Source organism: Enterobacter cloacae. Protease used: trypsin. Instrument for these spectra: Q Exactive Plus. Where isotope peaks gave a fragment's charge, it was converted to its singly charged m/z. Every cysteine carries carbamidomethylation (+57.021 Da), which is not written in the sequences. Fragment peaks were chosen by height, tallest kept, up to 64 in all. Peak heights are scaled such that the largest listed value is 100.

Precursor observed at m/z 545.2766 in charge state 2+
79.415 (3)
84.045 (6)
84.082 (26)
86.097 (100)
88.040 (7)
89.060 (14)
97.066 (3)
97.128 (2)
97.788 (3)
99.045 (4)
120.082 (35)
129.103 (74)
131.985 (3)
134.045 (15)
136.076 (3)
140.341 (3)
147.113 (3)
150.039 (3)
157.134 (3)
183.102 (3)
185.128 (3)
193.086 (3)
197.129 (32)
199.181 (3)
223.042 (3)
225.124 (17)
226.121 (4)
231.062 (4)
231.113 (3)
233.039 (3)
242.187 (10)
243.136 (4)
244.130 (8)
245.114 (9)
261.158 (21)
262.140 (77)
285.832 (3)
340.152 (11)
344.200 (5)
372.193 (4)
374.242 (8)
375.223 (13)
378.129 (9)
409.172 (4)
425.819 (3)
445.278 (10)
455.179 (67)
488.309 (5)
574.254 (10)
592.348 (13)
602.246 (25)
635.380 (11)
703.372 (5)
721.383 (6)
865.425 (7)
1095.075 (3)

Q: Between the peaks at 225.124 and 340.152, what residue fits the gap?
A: With a residue mass of 115.027, aspartate (D) matches the gap of 115.028.

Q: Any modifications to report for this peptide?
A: Yes. Reportable: cyclisation to pyroglutamate on the N-terminus.

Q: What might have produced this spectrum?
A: (pyro)-QLDDFLIKD - 99%

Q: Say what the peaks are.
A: 84.05 (a1), 84.08 (immonium K-NH3), 86.10 (immonium L/I), 88.04 (immonium D), 120.08 (immonium F), 134.05 (y1), 197.13 (a2), 225.12 (b2), 231.06 (internal DD), 242.19 (internal IK), 244.13 (y2-H2O), 245.11 (y2-NH3), 262.14 (y2), 340.15 (b3), 374.24 (internal FLI), 375.22 (y3), 378.13 (internal DDF), 455.18 (b4), 488.31 (y4), 574.25 (a5), 602.25 (b5), 635.38 (y5), 865.43 (y7)

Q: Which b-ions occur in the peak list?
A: b2, b3, b4 and b5.

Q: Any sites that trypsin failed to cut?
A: The enzyme failed to cut after K8, giving a count of 1.

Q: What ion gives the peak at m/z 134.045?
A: m/z 134.045 is assigned as y1, that is, the last residue (D), charge 1+.

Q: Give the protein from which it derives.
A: DNA-binding protein (hns, A0A144I9W2), residues 129 to 137.